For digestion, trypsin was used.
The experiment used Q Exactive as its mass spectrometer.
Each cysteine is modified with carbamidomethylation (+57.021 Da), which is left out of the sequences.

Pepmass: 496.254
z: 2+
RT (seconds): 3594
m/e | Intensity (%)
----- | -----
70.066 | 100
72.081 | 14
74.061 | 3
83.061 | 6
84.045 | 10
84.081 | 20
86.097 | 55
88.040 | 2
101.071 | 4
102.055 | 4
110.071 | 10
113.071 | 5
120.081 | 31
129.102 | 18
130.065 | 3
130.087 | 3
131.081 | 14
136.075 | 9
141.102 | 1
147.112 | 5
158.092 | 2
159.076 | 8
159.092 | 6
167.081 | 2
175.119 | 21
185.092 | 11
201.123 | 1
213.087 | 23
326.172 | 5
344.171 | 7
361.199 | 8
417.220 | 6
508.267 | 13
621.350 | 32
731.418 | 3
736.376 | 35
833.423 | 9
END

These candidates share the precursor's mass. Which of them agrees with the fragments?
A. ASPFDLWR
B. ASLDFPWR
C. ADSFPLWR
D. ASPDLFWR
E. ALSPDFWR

Answer: D
b and y ions matched in the spectrum: 6 for A, 5 for B, 2 for C, 8 for D and 3 for E.

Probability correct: 0.99
Fragment annotation:
70.066 → immonium P
86.097 → immonium L/I
88.040 → immonium D
120.081 → immonium F
131.081 → a2
158.092 → y1-NH3
159.076 → b2
159.092 → immonium W
167.081 → int. SP-H2O
175.119 → y1
185.092 → int. SP
213.087 → int. PD
326.172 → int. PDL
344.171 → y2-NH3
361.199 → y2
417.220 → y6²⁺
508.267 → y3
621.350 → y4
736.376 → y5
833.423 → y6